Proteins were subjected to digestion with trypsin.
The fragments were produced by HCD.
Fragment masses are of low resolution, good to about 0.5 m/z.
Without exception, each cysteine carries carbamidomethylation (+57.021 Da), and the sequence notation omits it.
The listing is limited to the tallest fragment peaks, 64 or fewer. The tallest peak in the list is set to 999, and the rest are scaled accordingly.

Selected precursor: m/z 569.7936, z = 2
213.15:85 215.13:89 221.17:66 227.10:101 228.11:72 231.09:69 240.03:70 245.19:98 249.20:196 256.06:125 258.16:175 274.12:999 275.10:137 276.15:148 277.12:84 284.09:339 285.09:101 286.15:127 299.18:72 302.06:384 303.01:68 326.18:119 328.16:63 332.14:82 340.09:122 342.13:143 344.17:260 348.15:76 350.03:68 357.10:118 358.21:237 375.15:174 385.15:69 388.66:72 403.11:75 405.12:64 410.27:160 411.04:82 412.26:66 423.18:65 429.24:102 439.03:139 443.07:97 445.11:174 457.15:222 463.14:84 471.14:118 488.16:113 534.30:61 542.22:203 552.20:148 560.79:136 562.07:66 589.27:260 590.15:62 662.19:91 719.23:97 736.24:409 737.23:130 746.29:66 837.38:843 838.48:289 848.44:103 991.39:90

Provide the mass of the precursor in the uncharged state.
In daltons, 1137.573, from (m/z − 1.00728) × 2.

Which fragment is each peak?
274.12 -> a2+, 276.15 -> y2+, 284.09 -> b2-H2O+, 302.06 -> b2+, 357.10 -> y3-H2O+, 375.15 -> y3+ or a3+, 385.15 -> b3-H2O+, 403.11 -> b3+, 488.16 -> y4+, 560.79 -> prec-H2O++, 589.27 -> y5+, 590.15 -> y5+ 13C, 736.24 -> y6+, 737.23 -> y6+ 13C, 746.29 -> b6-H2O+, 837.38 -> y7+, 838.48 -> y7+ 13C

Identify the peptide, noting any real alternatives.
{"DWTFTLVEK": "99%"}